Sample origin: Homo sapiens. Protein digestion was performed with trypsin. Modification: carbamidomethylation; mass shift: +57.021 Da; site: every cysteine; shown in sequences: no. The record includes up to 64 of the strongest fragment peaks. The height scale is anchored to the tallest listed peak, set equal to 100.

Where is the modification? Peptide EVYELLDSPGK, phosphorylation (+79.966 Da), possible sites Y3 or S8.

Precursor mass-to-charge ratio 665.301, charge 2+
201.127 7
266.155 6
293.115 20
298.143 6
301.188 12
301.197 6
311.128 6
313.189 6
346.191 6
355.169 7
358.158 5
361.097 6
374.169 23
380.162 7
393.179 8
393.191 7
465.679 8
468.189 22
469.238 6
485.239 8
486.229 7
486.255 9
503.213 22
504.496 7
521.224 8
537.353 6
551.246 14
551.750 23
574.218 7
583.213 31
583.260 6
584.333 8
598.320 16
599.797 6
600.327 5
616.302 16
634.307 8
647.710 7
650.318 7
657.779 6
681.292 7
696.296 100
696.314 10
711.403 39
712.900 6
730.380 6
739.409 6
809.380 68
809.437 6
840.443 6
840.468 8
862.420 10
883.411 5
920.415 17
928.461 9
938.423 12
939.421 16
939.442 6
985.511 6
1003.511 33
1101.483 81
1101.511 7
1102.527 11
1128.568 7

For y5 at 583.213, y6 at 696.296 and y7 at 809.380, S8 gives a match and placement on Y3 gives none. The site turns out to be S8: EVYELLDS[+79.9663]PGK.

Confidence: confident, 99%
Fragment assignments:
293.115,int. YE
301.188,y3
374.169,b3-H2O
468.189,y4
485.239,y5-H3PO4
503.213,b4-H2O
521.224,b4
551.246,y9++
583.213,y5
598.320,y6-H3PO4
634.307,b5
696.296,y6
711.403,y7-H3PO4
809.380,y7
840.443,y8-H3PO4
862.420,b7
920.415,y8-H2O
938.423,y8
1003.511,y9-H3PO4
1101.483,y9